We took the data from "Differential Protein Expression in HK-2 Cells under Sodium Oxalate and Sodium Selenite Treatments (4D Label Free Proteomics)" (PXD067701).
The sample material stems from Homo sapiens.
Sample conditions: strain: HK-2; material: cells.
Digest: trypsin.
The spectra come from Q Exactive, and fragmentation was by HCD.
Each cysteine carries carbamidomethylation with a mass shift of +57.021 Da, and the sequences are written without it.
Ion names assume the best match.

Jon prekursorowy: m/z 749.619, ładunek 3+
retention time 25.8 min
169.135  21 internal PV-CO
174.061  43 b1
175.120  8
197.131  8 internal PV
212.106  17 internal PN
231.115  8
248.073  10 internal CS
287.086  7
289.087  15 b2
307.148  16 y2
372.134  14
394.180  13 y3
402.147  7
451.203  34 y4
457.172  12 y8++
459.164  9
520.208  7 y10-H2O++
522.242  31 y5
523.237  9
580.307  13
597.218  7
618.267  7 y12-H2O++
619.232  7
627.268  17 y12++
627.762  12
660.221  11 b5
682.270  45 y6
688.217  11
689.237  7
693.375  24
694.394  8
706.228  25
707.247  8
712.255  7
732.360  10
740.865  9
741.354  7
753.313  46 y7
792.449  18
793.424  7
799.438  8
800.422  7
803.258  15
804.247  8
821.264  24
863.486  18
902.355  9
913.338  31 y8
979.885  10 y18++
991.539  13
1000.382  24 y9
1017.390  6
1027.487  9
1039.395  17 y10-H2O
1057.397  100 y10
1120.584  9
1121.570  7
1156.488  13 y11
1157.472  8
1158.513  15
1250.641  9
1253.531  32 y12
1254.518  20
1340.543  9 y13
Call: (ac)-MDPNCSCSPVGSCACAGSCK, probability 0.99
Calculated monoisotopic mass: 2245.7989 Da
Explained intensity: 58%
Cleavages seen: 15 of 19
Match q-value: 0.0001
Order not fixed by the main ion series: P3-C5, S6-C7, C19-K20